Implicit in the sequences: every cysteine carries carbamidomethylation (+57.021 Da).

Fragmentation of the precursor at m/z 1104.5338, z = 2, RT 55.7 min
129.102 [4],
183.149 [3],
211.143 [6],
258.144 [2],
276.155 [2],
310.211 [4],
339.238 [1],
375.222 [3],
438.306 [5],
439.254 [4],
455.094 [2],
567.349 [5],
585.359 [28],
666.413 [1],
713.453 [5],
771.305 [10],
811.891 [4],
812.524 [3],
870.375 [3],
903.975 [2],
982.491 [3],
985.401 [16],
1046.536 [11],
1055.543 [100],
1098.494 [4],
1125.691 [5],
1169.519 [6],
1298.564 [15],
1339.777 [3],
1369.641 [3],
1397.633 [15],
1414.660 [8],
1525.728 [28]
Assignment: (ac)-S(ph)REMQDVDLAEVKPLVEK (prob. 99%)
Chemical formula: C91H155N24O35PS | Mass error: -0.7 ppm | Matched intensity: 91% | From protein: Protein NDRG1 (NDRG1, Q92597) | Protein positions: 2-19 | Order not shown by the fragments: S1-D6, V7-D8, L9-E11, P14-L15, E17-K18
Fragment assignments:
129.102 [4] y1-H2O,
183.149 [3] PL-CO internal,
211.143 [6] PL internal,
258.144 [2] y2-H2O,
276.155 [2] y2,
310.211 [4] PLV internal,
339.238 [1] KPL internal,
375.222 [3] y3,
438.306 [5] VKPL internal,
439.254 [4] PLVE internal,
455.094 [2] none,
567.349 [5] y5-H2O,
585.359 [28] y5,
666.413 [1] none,
713.453 [5] y6,
771.305 [10] b6-H3PO4,
811.891 [4] b14-H3PO4++,
812.524 [3] y7,
870.375 [3] b7-H3PO4,
903.975 [2] none,
982.491 [3] b17-H3PO4++,
985.401 [16] b8-H3PO4,
1046.536 [11] none,
1055.543 [100] parent-H3PO4++,
1098.494 [4] b9-H3PO4,
1125.691 [5] y10,
1169.519 [6] b10-H3PO4,
1298.564 [15] b11-H3PO4,
1339.777 [3] y12,
1369.641 [3] none,
1397.633 [15] b12-H3PO4,
1414.660 [8] none,
1525.728 [28] b13-H3PO4

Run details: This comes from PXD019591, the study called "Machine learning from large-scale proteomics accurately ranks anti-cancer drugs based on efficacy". The biological material was derived from Homo sapiens. The sample: material: cancer cell line. Digestion of the proteins employed trypsin. Mass spectrometer used: Q Exactive Plus.